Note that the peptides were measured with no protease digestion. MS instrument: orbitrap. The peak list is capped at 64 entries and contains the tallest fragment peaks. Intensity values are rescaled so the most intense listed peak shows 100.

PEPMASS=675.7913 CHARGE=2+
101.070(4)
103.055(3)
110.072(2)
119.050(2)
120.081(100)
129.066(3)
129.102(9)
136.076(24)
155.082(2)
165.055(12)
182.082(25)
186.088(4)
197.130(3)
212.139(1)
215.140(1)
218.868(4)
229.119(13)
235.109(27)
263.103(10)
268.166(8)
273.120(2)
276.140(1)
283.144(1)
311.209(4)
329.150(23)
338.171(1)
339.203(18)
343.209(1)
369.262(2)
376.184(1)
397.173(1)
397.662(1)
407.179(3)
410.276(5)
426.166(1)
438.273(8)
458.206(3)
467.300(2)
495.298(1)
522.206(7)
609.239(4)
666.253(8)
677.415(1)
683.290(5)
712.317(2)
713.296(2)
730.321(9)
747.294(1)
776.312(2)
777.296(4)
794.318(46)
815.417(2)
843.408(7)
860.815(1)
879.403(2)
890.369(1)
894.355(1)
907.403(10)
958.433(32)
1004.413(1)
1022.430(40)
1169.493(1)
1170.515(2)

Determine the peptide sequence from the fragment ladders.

Precursor neutral mass is 1349.568 Da (m/z 675.7913, charge state 2+).

b ions, from the N-terminus, starting at a proton (1.007):
b2 276.140: +275.133 = a gap that could be F + Q, or K + M(+15.99)
b3 407.179: +131.039 = M
b4 522.206: +115.027 = D
b5 609.239: +87.033 = S
b6 666.253: +57.014 = G
b7 794.318: +128.065 = Q
b8 907.403: +113.085 = L/I
b9 1022.430: +115.027 = D
b10 1169.493: +147.063 = F
MH+ less water exceeds the last b ion by 163.07, corresponding to Y

Reading, N- to C-terminus: {275.133}MDSGQLDFY (unresolved stretches are given as masses). L = Leu or Ile.

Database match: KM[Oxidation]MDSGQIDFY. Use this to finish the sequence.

275.133 Da is KM[Oxidation], whose residues add up to 275.130.
Peptide mass: 1349.563 Da (calculated).

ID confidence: fairly confident, 85%
Other contenders: KMM[Oxidation]DSGQIDFY (doubtful, 15%)
Assignments (first sequence): 101.07 -> imm(Q) | 120.08 -> imm(F) | 136.08 -> imm(Y) | 182.08 -> y1 | 186.09 -> internal-GQ | 212.14 -> b2-CH4SO | 229.12 -> internal-ID | 235.11 -> internal-DF-CO | 263.10 -> internal-DF | 273.12 -> internal-SGQ | 276.14 -> b2 | 329.15 -> y2 | 376.18 -> internal-IDF | 397.66 -> b7²⁺ | 407.18 -> b3 | 426.17 -> y3-H2O | 458.21 -> b4-CH4SO | 522.21 -> b4 | 609.24 -> b5 | 666.25 -> b6 | 730.32 -> b7-CH4SO | 776.31 -> b7-H2O | 777.30 -> b7-NH3 | 794.32 -> b7 | 843.41 -> b8-CH4SO | 879.40 -> a8 | 890.37 -> b8-NH3 | 907.40 -> b8 | 958.43 -> b9-CH4SO | 1004.41 -> b9-H2O | 1022.43 -> b9 | 1169.49 -> b10